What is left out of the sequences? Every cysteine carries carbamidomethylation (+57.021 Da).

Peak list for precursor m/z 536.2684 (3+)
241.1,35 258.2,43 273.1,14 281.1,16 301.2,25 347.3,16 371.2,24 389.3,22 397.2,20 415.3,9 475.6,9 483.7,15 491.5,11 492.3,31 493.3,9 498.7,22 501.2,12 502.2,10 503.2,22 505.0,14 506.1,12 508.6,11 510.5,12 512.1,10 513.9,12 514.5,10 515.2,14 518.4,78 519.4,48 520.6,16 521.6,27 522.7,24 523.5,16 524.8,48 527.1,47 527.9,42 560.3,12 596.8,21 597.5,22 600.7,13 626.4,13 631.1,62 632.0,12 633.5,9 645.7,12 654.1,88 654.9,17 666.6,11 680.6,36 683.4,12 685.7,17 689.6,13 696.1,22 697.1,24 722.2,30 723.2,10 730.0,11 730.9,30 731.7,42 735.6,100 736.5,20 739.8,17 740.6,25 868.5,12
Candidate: HYNPNLSYRDVTK
ID confidence: firm
Mods: none | Elemental formula: C71H107N21O22 | Precursor mass error: -4.1 ppm | Bond coverage: 9 of 12 | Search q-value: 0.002 | Protein's organism: Bacillus subtilis | Order taken from the database: S7-D10
Peak assignments:
241.1,35 [?] 258.2,43 [?] 273.1,14 [a2] 281.1,16 [?] 301.2,25 [b2] 347.3,16 [y3] 371.2,24 [?] 389.3,22 [?] 397.2,20 [?] 415.3,9 [b3] 475.6,9 [?] 483.7,15 [?] 491.5,11 [y8++] 492.3,31 [?] 493.3,9 [?] 498.7,22 [?] 501.2,12 [?] 502.2,10 [?] 503.2,22 [?] 505.0,14 [?] 506.1,12 [?] 508.6,11 [?] 510.5,12 [?] 512.1,10 [b4] 513.9,12 [?] 514.5,10 [?] 515.2,14 [?] 518.4,78 [?] 519.4,48 [?] 520.6,16 [?] 521.6,27 [?] 522.7,24 [?] 523.5,16 [?] 524.8,48 [?] 527.1,47 [?] 527.9,42 [?] 560.3,12 [?] 596.8,21 [y10++] 597.5,22 [?] 600.7,13 [?] 626.4,13 [b5] 631.1,62 [b10++] 632.0,12 [?] 633.5,9 [?] 645.7,12 [?] 654.1,88 [y11++] 654.9,17 [?] 666.6,11 [?] 680.6,36 [b11++] 683.4,12 [?] 685.7,17 [?] 689.6,13 [?] 696.1,22 [?] 697.1,24 [?] 722.2,30 [?] 723.2,10 [?] 730.0,11 [?] 730.9,30 [b12++] 731.7,42 [?] 735.6,100 [y12++] 736.5,20 [?] 739.8,17 [?] 740.6,25 [?] 868.5,12 [y7]

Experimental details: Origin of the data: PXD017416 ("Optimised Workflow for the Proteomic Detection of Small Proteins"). Derived from Bacillus subtilis subsp. subtilis str. 168. Experimental condition: strain: 168 trp+; material: cells (intracellular proteins); extract: Lys-C digest; method: LTQ Orbitrap Elite, CID. Fragment ions were generated by CID. Low-resolution MS/MS; allow 0.5 m/z on fragment masses.